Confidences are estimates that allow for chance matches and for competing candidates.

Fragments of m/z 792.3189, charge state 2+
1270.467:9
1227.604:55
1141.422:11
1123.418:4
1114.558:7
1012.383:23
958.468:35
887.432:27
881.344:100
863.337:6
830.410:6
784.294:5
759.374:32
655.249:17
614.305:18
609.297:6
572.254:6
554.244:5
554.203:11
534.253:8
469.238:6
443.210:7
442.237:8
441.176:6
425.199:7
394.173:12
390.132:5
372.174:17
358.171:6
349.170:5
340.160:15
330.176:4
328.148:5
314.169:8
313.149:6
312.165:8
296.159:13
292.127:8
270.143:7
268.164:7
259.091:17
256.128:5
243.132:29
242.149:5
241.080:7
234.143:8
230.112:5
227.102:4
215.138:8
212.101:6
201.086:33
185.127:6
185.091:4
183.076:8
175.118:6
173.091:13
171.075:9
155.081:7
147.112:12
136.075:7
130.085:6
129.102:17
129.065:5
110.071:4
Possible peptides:
1. EALEEMPETC[Carbamidomethyl]C[Carbamidomethyl]SK [probable]
Modified residues: carbamidomethylation on C10 and carbamidomethylation on C11 | Molecular formula: C62H102N16O26S3 | Theoretical neutral mass: 1582.6313 Da | Matched intensity: 57% | Organism: Sparus aurata
Ion assignments:
147.112 y1 +K
234.143 y2 +S
394.173 y3 +C[Carbamidomethyl]
554.203 y4 +C[Carbamidomethyl]
655.249 y5 +T
784.294 y6 +E
881.344 y7 +P
441.176 y7++
1012.383 y8 +M
1141.422 y9 +E
1270.467 y10 +E
201.086 b2 +EA
314.169 b3 +L
443.210 b4 +E
572.254 b5 +E
129.102 y1-H2O
130.085 y1-NH3
863.337 y7-H2O
1123.418 y9-H2O
183.076 b2-H2O
296.159 b3-H2O
425.199 b4-H2O
554.244 b5-H2O
173.091 a2
185.127 int. AL
215.138 int. LE-CO
227.102 int. PE
241.080 int. EE-H2O
243.132 int. LE
259.091 int. EE
328.148 int. PET
372.174 int. LEE
390.132 int. EEM

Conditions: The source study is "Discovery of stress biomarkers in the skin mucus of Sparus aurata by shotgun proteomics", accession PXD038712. The sample derives from Sparus aurata. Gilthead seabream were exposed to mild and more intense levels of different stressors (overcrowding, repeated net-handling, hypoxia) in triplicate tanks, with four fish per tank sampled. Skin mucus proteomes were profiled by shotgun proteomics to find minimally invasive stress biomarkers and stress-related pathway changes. Sample details: material: skin mucus; treatment: hypoxia. Cleavage enzyme: trypsin. The experiment used Q Exactive as its mass spectrometer.